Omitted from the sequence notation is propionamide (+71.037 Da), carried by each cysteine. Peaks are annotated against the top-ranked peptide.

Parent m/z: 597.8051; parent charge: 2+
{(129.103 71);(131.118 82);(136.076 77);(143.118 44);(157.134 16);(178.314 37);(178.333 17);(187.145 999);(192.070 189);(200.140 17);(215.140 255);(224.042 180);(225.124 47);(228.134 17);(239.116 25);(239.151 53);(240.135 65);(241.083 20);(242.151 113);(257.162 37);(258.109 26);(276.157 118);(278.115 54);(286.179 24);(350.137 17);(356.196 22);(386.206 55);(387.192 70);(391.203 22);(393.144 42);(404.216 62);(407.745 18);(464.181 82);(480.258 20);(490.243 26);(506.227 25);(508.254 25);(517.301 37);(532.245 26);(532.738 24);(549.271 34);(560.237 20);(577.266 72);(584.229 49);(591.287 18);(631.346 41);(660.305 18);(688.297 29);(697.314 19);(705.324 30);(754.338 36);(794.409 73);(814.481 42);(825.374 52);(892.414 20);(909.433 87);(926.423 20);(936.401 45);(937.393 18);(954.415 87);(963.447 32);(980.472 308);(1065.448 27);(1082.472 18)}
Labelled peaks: immonium Y at 136.08, a2+ at 187.15, internal NI-CO at 200.14, b2+ at 215.14, internal NI at 228.13, internal IQ at 242.15, internal QK at 257.16, y2+ at 276.16, internal YN at 278.12, b3+ at 286.18, internal ADY at 350.14, internal NIQ at 356.20, y3-H2O+ at 386.21, y3-NH3+ at 387.19, internal YNI at 391.20, internal DYN at 393.14, y3+ at 404.22, internal ADYN at 464.18, internal DYNI at 506.23, y4+ at 517.30, y5+ at 631.35, b6-H2O+ at 660.31, y6+ at 794.41, y7-NH3+ at 892.41, y7+ at 909.43, y8-NH3+ at 963.45, y8+ at 980.47
Peptide matches: {"TLADYNIQKE": "99%"}
Modifications: none
Chemical formula: C52H83N13O19
Mass error: +2.4 ppm
Intensity explained: 63%

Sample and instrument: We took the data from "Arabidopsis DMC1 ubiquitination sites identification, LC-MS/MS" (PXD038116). Recorded for this sample: organism: Arabidopsis thaliana; material: recombinant DMC1 protein purified from Escherichia coli; treatment: in vitro ubiquitination assay. Enzymatic digestion was performed using trypsin. Measured on Orbitrap Fusion Lumos.